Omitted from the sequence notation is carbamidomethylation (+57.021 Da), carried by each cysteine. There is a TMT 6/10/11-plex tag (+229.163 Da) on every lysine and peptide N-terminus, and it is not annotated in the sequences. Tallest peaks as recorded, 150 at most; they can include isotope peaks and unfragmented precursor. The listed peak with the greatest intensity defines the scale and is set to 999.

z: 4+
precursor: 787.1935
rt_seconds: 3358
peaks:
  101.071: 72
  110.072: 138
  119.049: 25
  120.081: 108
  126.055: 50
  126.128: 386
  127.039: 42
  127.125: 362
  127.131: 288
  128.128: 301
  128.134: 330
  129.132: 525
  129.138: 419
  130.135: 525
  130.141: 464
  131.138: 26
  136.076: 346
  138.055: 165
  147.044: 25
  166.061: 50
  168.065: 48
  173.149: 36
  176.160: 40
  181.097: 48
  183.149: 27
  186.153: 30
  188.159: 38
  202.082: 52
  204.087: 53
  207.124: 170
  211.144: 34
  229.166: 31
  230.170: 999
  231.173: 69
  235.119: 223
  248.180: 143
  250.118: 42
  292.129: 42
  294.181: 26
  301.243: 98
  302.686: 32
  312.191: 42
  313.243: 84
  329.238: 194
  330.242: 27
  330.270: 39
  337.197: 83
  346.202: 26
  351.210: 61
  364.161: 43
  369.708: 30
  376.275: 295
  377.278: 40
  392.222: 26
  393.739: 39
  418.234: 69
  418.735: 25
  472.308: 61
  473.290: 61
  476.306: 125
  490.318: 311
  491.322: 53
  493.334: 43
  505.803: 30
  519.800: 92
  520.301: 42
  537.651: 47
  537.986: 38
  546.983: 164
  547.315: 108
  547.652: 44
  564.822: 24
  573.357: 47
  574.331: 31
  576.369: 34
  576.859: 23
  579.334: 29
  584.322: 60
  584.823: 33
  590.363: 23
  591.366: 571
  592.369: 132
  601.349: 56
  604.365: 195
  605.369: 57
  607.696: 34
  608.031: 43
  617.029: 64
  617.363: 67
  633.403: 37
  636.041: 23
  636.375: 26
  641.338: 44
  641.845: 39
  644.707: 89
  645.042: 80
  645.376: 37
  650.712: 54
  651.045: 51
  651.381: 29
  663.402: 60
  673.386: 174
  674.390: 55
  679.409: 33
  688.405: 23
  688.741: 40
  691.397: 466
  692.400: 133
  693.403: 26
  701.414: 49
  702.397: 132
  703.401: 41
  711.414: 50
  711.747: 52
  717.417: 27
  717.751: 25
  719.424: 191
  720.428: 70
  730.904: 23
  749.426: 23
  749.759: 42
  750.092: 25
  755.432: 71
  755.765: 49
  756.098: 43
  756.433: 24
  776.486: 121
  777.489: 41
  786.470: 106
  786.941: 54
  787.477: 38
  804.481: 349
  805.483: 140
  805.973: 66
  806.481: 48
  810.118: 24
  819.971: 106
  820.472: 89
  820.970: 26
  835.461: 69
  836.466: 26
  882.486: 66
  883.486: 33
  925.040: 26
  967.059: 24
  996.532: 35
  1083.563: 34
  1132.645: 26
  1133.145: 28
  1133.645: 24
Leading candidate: VFQSLPHENKPLTLSNYQTNK
Estimated probability: 0.99
Mods: only the fixed ones; Elemental formula: C134[13C]12H232N33[15N]3O40; Monoisotopic mass: 3144.7540 Da; Error: -2.9 ppm; Share of listed intensity explained: 83%; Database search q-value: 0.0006; Precursor neutral mass: 3144.745 Da; Stretches of unproven order: P6-H7
Marked peaks: 376.275 y1, 490.318 y2, 591.366 y3, 719.424 y4, 882.486 y5, 996.532 y6, 1083.563 y7, 329.238 b1, 476.306 b2, 604.365 b3, 691.397 b4, 804.481 b5, 519.800 b7^2, 584.322 b8^2, 641.338 b9^2, 819.971 b10^2, 546.983 b10^3, 579.334 b11^3, 925.040 b12^2, 617.029 b12^3, 650.712 b13^3, 688.405 b14^3, 717.417 b15^3, 1132.645 b16^2, 755.432 b16^3, 472.308 y2-H2O, 473.290 y2-NH3, 573.357 y3-H2O, 701.414 y4-H2O, 702.397 y4-NH3, 351.210 y4-H2O^2, 673.386 b4-H2O, 301.243 a1, 576.369 a3, 663.402 a4, 776.486 a5, 183.149 internal-LP-CO, 202.082 internal-SN, 207.124 internal-PH-CO, 211.144 internal-LP, 235.119 internal-PH, 292.129 internal-YQ, 294.181 internal-PLT-H2O, 312.191 internal-PLT, 364.161 internal-PHE, 601.349 internal-ENK, 835.461 internal-PHENK, 101.071 Imm-Q, 110.072 Imm-H, 120.081 Imm-F, 136.076 Imm-Y, 230.170 cleaved tag, 126.128 tag reporter, 127.125 tag reporter, 127.131 tag reporter, 128.128 tag reporter, 128.134 tag reporter, 129.132 tag reporter, 129.138 tag reporter, 130.135 tag reporter, 130.141 tag reporter, 131.138 tag reporter, 231.173 cleaved tag+i, 330.242 b1+i, 377.278 y1+i, 491.322 y2+i, 520.301 b7^2+i, 547.315 b10^3+i, 547.652 b10^3+2i, 584.823 b8^2+i, 592.369 y3+i, 605.369 b3+i, 617.363 b12^3+i, 641.845 b9^2+i, 651.045 b13^3+i, 651.381 b13^3+2i, 674.390 b4-H2O+i, 688.741 b14^3+i, 692.400 b4+i, 693.403 b4+2i, 703.401 y4-NH3+i, 717.751 b15^3+i, 720.428 y4+i, 755.765 b16^3+i, 756.098 b16^3+2i, 756.433 b16^3+3i, 777.489 a5+i, 805.483 b5+i, 806.481 b5+2i, 820.472 b10^2+i, 820.970 b10^2+2i, 836.466 internal-PHENK+i, 883.486 y5+i, 1133.145 b16^2+i, 1133.645 b16^2+2i

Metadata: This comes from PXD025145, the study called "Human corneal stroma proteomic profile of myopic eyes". Biological source: Homo sapiens. Experimental condition: run type: fraction series; material: corneal stroma tissue (surgical lenticule); clinical group: myopia; tmt channels: low myopia (3 pools) and high myopia (3 pools); fraction: fraction 14. Cleaved with trypsin. MS instrument: Q Exactive | fragmentation: HCD.